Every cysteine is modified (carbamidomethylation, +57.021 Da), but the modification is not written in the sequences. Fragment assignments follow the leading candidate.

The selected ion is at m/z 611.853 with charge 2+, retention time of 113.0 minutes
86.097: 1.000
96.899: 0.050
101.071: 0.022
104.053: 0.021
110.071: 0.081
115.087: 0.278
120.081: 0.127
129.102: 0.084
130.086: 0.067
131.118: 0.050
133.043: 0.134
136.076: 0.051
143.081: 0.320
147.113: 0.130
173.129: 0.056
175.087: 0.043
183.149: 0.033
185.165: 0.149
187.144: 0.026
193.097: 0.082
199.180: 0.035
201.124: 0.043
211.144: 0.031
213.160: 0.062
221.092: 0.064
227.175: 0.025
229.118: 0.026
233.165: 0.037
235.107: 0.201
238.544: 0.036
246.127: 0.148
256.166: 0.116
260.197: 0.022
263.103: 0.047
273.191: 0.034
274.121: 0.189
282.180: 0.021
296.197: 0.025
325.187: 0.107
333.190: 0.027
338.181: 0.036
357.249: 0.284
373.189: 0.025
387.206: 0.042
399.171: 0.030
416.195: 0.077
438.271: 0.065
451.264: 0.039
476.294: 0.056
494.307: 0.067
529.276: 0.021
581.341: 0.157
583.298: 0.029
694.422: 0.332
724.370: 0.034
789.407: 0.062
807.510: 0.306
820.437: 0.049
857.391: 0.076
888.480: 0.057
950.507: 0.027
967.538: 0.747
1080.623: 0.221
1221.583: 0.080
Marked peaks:
y1 +K 147.113
y2 +I 260.197
y3 +P 357.249
y4 +H 494.307
y5 +S 581.341
y6 +L 694.422
y7 +I 807.510
y8 +C 967.538
y9 +I 1080.623
b1 +(carb)-V 143.081
b2 +I 256.166
b3 +C 416.195
b4 +I 529.276
y1-H2O 129.102
y1-NH3 130.086
y4-H2O 476.294
y8-NH3 950.507
a1 115.087
internal-LS-CO 173.129
internal-PI-CO 183.149
internal-IL-CO 199.180
internal-LS 201.124
internal-PI 211.144
internal-IL 227.175
internal-IC-CO 246.127
internal-IC 274.121
internal-LSH 338.181
internal-ICI 387.206
internal-ILSH 451.264
imm L/I 86.097
imm H 110.071
imm C(cam) 133.043
Ranked matches: {"(carb)-VICILSHPIK": "85%", "another sequence or form": "15%"}
Modified residues: carbamylation on the N-terminus
Formula: C55H95N15O14S
Calculated mass: 1221.6904 Da
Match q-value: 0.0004
Protein match: Rab GDP dissociation inhibitor beta (Gdi2, P50399)
Position in protein: 300-309
Taxon: Rattus norvegicus
Order not fixed by the main ion series: none

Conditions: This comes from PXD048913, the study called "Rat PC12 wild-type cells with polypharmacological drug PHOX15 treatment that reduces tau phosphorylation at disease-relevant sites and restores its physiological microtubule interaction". The biological material was derived from Rattus norvegicus. The protein sample was treated with trypsin for digestion. The experiment used Q Exactive as its mass spectrometer.